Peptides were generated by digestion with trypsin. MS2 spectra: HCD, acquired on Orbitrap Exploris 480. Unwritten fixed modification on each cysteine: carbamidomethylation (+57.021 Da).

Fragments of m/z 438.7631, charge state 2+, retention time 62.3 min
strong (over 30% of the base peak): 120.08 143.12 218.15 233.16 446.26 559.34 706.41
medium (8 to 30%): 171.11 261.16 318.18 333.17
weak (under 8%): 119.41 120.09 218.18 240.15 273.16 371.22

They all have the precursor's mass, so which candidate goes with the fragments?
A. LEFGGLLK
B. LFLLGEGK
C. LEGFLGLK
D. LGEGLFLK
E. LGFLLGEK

E = LGFLLGEK. Match counts for b and y ions: 0 for A, 2 for B, 0 for C, 2 for D and 6 for E.

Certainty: 0.99
What each peak is:
- immonium F, 120.08
- a2, 143.12
- y4, 446.26
- y6, 706.41
- y5, 559.34
- internal FL-CO, 233.16
- y3, 333.17
- b2, 171.11
- internal FL, 261.16
- b3, 318.18